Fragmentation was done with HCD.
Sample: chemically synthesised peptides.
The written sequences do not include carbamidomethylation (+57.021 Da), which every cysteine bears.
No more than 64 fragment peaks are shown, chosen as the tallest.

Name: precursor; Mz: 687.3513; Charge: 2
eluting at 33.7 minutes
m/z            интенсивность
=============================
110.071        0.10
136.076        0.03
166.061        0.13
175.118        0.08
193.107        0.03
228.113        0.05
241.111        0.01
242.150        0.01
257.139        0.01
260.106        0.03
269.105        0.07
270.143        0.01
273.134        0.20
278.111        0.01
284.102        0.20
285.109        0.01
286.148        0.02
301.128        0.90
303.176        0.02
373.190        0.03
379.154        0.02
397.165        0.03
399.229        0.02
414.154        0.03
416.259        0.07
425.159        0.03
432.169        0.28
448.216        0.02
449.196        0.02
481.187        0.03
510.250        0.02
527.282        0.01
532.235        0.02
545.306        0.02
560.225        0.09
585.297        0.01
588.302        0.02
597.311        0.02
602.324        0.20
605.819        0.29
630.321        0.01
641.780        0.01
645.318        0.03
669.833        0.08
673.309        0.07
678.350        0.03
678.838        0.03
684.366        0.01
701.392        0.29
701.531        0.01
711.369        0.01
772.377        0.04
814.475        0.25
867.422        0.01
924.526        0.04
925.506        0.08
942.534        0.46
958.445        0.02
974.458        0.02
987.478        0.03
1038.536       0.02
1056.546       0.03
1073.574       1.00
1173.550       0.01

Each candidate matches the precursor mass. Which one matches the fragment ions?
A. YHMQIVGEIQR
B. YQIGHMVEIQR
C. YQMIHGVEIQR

Choose A, YHMQIVGEIQR.

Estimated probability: 0.99
Assignments: 1073.57 [y9] | 301.13 [b2] | 942.53 [y8] | 605.82 [y10²⁺] | 701.39 [y6] | 432.17 [b3] | 814.48 [y7] | 273.13 [a2] | 602.32 [y5] | 110.07 [immonium H] | 560.23 [b4] | 175.12 [y1] | 925.51 [y8-NH3] | 269.11 [int. HM] | 673.31 [b5] | 416.26 [y3] | 924.53 [y8-H2O] | 772.38 [b6] | 136.08 [immonium Y] | 260.11 [int. MQ] | 414.15 [b3-H2O] | 1056.55 [y9-NH3] | 645.32 [a5] | 678.84 [prec-NH3²⁺] | 397.17 [int. HMQ] | 373.19 [int. MQI] | 678.35 [prec-H2O²⁺] | 286.15 [y2-NH3] | 597.31 [y10-NH3²⁺] | 303.18 [y2] | 510.25 [int. HMQI] | 958.45 [b8] | 532.24 [a4] | 399.23 [y3-NH3] | 545.31 [y4] | 242.15 [int. QI] | 684.37 [y6-NH3] | 585.30 [y5-NH3] | 241.11 [int. HM-CO]